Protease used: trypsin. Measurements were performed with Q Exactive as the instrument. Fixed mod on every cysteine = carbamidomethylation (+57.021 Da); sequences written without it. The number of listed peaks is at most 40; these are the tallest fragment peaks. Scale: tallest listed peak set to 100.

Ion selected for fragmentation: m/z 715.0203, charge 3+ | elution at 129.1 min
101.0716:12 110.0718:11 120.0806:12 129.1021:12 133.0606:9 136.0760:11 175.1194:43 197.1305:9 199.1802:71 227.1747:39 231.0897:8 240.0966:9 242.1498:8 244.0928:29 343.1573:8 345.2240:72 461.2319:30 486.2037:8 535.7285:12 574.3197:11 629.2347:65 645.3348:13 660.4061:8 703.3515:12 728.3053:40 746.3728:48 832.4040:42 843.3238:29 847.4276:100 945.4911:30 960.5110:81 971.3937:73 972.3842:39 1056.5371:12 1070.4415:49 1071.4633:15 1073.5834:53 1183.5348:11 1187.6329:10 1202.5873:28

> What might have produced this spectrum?
HSESGMVDQVLLTTNADGLR
Estimated confidence: 0.99

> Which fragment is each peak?
y1 +R (175.12) | y3 +GL (345.22) | y6 +NAD (645.33) | y7 +T (746.37) | y8 +T (847.43) | y9 +L (960.51) | y10 +L (1073.58) | b6 (629.23) | b7 +V (728.31) | b8 +D (843.32) | b9 +Q (971.39) | b9²⁺ (486.20) | b10 +V (1070.44) | b10²⁺ (535.73) | b11 +L (1183.53) | internal-LL-CO (199.18) | internal-LL (227.17) | internal-DQ (244.09) | imm(Q) (101.07) | imm(H) (110.07)

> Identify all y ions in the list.
y1, y3, y6, y7, y8, y9 and y10.